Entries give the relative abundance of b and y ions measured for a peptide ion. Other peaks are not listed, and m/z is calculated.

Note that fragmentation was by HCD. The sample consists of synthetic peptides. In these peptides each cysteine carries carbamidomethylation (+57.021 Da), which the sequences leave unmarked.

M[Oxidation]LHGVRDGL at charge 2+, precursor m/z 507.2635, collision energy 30
{132.102, 1} [y1]  {189.123, 1} [y2]  {261.127, 7} [b2]  {355.692, 2} [b6++]  {377.204, 100} [y7++]  {398.186, 14} [b3]
{413.205, 6} [b7++]  {433.746, 6} [y8++]  {441.716, 4} [b8++]  {455.207, 2} [b4]  {460.251, 5} [y4]  {554.276, 2} [b5]
{559.320, 6} [y5]  {616.341, 51} [y6]  {753.400, 40} [y7]  {866.484, 4} [y8]

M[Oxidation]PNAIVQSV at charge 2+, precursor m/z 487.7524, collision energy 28
{118.086, 57} [y1]  {205.118, 100} [y2]  {245.095, 7} [b2]  {333.177, 6} [y3]  {359.138, 7} [b3]  {430.175, 25} [b4]
{543.260, 90} [b5]  {642.328, 76} [b6]  {770.387, 22} [b7]  {857.419, 10} [b8]

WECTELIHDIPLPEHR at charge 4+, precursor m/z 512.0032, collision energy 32
{156.593, 1} [y2++]  {175.119, 11} [y1]  {269.640, 37} [y4++]  {312.178, 28} [y2]  {316.129, 10} [b2]  {374.709, 3} [y6++]
{441.220, 14} [y3]  {476.160, 2} [b3]  {538.273, 100} [y4]  {557.294, 4} [y9++]  {592.756, 22} [b9++]  {649.298, 7} [b10++]
{651.357, 4} [y5]  {670.378, 1} [y11++]  {697.824, 1} [b11++]  {706.250, 1} [b5]  {734.899, 1} [y12++]  {748.410, 18} [y6]
{785.423, 3} [y13++]  {861.494, 2} [y7]  {976.521, 2} [y8]  {1184.504, 2} [b9]  {1297.588, 2} [b10]

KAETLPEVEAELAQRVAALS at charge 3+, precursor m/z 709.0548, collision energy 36
{106.050, 21} [y1]  {200.139, 9} [b2]  {219.134, 71} [y2]  {272.160, 19} [b5++]  {290.171, 10} [y3]  {320.687, 6} [b6++]
{329.182, 17} [b3]  {361.208, 3} [y4]  {385.208, 10} [b7++]  {430.230, 10} [b4]  {434.742, 19} [b8++]  {499.264, 35} [b9++]
{534.782, 23} [b10++]  {543.314, 100} [b5]  {599.304, 19} [b11++]  {616.378, 16} [y6]  {640.366, 6} [b6]  {655.846, 6} [b12++]
{744.436, 33} [y7]  {755.393, 4} [b14++]  {769.409, 57} [b7]  {815.473, 54} [y8]  {833.444, 33} [b15++]  {868.477, 39} [b8]
{882.978, 28} [b16++]  {918.497, 50} [b17++]  {928.557, 20} [y9]  {954.015, 94} [b18++]  {997.520, 26} [b9]  {1010.557, 3} [b19++]
{1057.600, 12} [y10]  {1068.557, 14} [b10]  {1128.637, 8} [y11]  {1197.600, 20} [b11]  {1310.684, 3} [b12]

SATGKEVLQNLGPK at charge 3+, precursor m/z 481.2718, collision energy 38
{147.113, 16} [y1]  {159.076, 57} [b2]  {244.166, 51} [y2]  {260.124, 2} [b3]  {301.187, 100} [y3]  {414.271, 38} [y4]
{445.241, 3} [b5]  {528.314, 52} [y5]  {563.335, 7} [y10++]  {574.283, 22} [b6]  {591.846, 7} [y11++]  {642.370, 6} [y12++]
{656.373, 58} [y6]  {673.352, 20} [b7]  {769.457, 59} [y7]  {868.525, 51} [y8]  {997.568, 44} [y9]

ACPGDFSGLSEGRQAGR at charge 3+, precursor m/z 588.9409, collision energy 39
{175.119, 33} [y1]  {232.075, 23} [b2]  {232.140, 5} [y2]  {303.178, 5} [y3]  {322.683, 11} [y6++]  {430.720, 4} [y8++]
{431.236, 5} [y4]  {487.262, 4} [y9++]  {515.773, 15} [y10++]  {559.289, 24} [y11++]  {632.823, 81} [y12++]  {644.359, 5} [y6]
{690.337, 20} [y13++]  {718.847, 46} [y14++]  {767.374, 100} [y15++]  {847.389, 2} [y16++]  {860.433, 3} [y8]  {1030.539, 3} [y10]

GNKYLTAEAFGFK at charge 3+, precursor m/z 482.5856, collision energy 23
{147.113, 9} [y1]  {172.072, 8} [b2]  {249.639, 11} [y4++]  {285.158, 11} [y5++]  {288.661, 4} [b5++]  {294.181, 8} [y2]
{300.167, 7} [b3]  {339.184, 20} [b6++]  {349.679, 7} [y6++]  {351.203, 46} [y3]  {374.703, 13} [b7++]  {385.198, 30} [y7++]
{435.721, 25} [y8++]  {439.224, 14} [b8++]  {463.230, 14} [b4]  {474.743, 7} [b9++]  {492.263, 2} [y9++]  {498.271, 65} [y4]
{569.308, 100} [y5]  {576.314, 37} [b5]  {637.843, 19} [y11++]  {677.362, 24} [b6]  {694.864, 1} [y12++]  {698.351, 90} [y6]
{748.399, 16} [b7]  {769.388, 63} [y7]  {870.436, 18} [y8]  {877.441, 8} [b8]  {948.479, 3} [b9]